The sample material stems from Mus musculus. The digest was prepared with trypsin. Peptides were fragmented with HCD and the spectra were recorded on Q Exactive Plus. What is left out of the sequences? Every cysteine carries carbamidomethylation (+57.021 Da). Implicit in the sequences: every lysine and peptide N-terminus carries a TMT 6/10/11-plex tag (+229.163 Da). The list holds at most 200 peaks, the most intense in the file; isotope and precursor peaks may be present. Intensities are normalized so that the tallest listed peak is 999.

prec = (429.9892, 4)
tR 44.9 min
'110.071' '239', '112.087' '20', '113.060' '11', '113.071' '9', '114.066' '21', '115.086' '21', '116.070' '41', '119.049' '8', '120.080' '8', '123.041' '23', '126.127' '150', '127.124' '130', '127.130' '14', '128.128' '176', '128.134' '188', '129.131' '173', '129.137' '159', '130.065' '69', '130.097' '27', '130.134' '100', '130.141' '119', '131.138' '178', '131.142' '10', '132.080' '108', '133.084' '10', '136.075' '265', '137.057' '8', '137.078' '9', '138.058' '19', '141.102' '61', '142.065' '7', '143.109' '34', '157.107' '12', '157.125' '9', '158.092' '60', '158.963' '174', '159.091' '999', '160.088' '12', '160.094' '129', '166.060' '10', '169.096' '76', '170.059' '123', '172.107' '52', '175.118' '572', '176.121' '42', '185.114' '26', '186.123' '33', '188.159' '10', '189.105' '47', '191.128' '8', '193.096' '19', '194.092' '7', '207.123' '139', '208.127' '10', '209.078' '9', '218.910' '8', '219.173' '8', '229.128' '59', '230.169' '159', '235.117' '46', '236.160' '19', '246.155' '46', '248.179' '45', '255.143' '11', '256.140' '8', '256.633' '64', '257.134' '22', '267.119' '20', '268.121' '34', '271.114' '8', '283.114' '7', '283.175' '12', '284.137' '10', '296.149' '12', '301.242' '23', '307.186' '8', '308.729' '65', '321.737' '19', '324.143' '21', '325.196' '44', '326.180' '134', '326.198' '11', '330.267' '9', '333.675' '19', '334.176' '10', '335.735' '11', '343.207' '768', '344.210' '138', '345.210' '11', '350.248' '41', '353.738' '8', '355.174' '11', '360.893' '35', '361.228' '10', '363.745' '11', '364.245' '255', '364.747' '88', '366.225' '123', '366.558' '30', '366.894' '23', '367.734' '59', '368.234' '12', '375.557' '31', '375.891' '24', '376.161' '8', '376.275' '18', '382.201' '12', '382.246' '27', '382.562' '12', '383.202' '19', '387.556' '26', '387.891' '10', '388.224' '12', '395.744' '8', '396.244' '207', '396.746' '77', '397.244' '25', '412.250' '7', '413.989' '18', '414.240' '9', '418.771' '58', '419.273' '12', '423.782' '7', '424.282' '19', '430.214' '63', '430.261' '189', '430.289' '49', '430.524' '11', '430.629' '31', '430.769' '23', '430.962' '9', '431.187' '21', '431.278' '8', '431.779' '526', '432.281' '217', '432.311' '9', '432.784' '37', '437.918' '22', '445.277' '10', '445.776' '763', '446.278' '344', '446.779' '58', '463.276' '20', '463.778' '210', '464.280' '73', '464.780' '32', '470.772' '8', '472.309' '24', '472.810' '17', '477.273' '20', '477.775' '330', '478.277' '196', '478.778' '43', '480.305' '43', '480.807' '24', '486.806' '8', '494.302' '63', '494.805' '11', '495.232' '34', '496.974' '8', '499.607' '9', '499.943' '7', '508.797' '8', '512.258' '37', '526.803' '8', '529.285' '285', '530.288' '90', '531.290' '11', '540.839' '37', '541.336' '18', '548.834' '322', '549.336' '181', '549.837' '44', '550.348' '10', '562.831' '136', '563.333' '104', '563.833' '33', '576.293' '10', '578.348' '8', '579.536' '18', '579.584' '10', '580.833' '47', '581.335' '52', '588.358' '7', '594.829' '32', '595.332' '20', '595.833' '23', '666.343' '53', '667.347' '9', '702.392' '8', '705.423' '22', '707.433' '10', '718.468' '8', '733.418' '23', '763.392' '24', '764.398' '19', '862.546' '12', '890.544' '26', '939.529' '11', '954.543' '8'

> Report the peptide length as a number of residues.
The peptide has 10 residues.

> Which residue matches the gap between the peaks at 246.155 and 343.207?
Here the gap is 97.052, a match for proline (P) with its residue mass of 97.053.

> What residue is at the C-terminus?
Arginine, written R.

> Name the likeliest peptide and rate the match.
M(+15.99)KGYPHWPAR
Confidence in the match: 99%

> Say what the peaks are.
110.071: imm(H), 112.087: imm(R-NH3), 126.127: reporter ion, 127.124: reporter ion, 127.130: reporter ion, 128.128: reporter ion, 128.134: reporter ion, 129.131: reporter ion, 129.137: reporter ion, 130.134: reporter ion, 130.141: reporter ion, 131.138: reporter ion, 131.142: reporter ion, 136.075: imm(Y), 137.078: imm(Y) iso1, 141.102: internal PA-CO, 157.107: y(1)-H2O, 158.092: y(1)-NH3, 159.091: imm(W), 160.094: imm(W) iso1, 169.096: internal PA, 172.107: y(3) 2+, 175.118: y(1), 176.121: y(1) iso1, 207.123: internal PH-CO, 208.127: internal PH-CO iso1, 229.128: y(2)-NH3, 230.169: whole tag, 235.117: internal PH, 246.155: y(2), 256.633: y(4)-NH3 2+, 257.134: y(4)-NH3 2+ iso1, 284.137: internal WP, 296.149: internal HW-CO, 324.143: internal HW, 325.196: y(3)-H2O, 326.180: y(3)-NH3, 326.198: y(3)-H2O iso1, 333.675: y(5) 2+, 334.176: y(5) 2+ iso1, 343.207: y(3), 344.210: y(3) iso1, 345.210: y(3) iso2, 355.174: internal WPA, 367.734: b(2) 2+, 368.234: b(2) 2+ iso1, 382.201: y(6) 2+, 396.244: b(3) 2+, 396.746: b(3) 2+ iso1, 397.244: b(3) 2+ iso2, 413.989: p-CH4SO 4+, 414.240: p-CH4SO 4+ iso1, 477.775: b(4) 2+, 478.277: b(4) 2+ iso1, 478.778: b(4) 2+ iso2, 512.258: y(4)-NH3, 529.285: y(4), 530.288: y(4) iso1, 531.290: y(4) iso2, 578.348: internal KGY, 594.829: b(6) 2+, 595.332: b(6) 2+ iso1, 595.833: b(6) 2+ iso2, 666.343: y(5), 667.347: y(5) iso1, 763.392: y(6), 764.398: y(6) iso1, 890.544: b(4)-CH4SO, 954.543: b(4)

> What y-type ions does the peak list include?
y1, y2, y3, y4, y5 and y6.

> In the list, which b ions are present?
b2, b3, b4 and b6.